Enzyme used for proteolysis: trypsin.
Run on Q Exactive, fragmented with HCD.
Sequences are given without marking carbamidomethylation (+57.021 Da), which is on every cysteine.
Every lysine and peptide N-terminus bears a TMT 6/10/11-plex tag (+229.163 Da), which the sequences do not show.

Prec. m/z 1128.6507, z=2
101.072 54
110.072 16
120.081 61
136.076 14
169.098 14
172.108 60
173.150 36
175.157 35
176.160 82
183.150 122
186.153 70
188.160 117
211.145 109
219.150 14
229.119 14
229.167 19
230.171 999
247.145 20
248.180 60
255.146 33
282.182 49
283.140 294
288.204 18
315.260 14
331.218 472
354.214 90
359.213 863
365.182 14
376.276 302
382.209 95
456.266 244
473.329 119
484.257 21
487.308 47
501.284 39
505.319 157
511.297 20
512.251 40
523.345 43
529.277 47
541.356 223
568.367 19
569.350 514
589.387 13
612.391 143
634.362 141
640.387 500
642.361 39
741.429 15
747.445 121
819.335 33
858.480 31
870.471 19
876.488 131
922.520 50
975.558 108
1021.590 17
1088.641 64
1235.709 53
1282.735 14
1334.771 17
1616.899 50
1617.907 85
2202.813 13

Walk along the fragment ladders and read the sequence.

A precursor at m/z 1128.6507 with charge 2+ means a neutral mass of 2255.287 Da.

y series | from C-terminus | start H2O + H+ (19.018):
y1 376.276: +357.258 = K(+229.16)
y2 505.319: +129.043 = E
y3 634.362: +129.043 = E
y4 747.445: +113.083 = L/I
y5 876.488: +129.043 = E
y6 975.558: +99.070 = V
y7 1088.641: +113.083 = L/I
y8 1235.709: +147.068 = F
y9 1334.771: +99.062 = V
y ion 1616.899: +282.128 = an unassigned stretch
Taking the last y ion from MH+ leaves 639.40 = an unassigned stretch

b ions, from the N-terminus, starting at a proton (1.007):
b1 359.213: +358.206 = E with the terminal +229.16
b2 456.266: +97.053 = P
b3 569.350: +113.084 = L/I
b4 640.387: +71.037 = A
b ion 922.520: +282.133 = an unassigned stretch
b ion 1021.590: +99.070 = V

That gives EPLA[282.133 Da]VFLVELEEK; these steps do not settle the rest. Each L may be isoleucine.

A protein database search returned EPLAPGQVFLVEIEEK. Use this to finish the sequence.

282.133: PGQ, 282.133 by calculation
Whole peptide: calculated 2255.282 Da, measured 2255.287.

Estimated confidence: confident, 99%
Annotated peaks:
  101.072 immonium Q
  120.081 immonium F
  169.098 internal-AP
  183.150 internal-PL-CO
  211.145 internal-PL
  219.150 internal-VF-CO
  229.119 internal-VE
  230.171 intact tag
  247.145 internal-VF
  282.182 internal-PLA
  283.140 internal-PGQ
  331.218 a1
  359.213 b1
  376.276 y1
  382.209 internal-PGQV
  456.266 b2
  487.308 y2-H2O
  505.319 y2
  529.277 internal-PGQVF
  541.356 a3
  569.350 b3
  612.391 a4
  634.362 y3
  640.387 b4
  642.361 internal-PGQVFL
  747.445 y4
  858.480 y5-H2O
  876.488 y5
  922.520 b7
  975.558 y6
  1021.590 b8
  1088.641 y7
  1235.709 y8
  1334.771 y9
  1616.899 y12
  1617.907 y12 iso1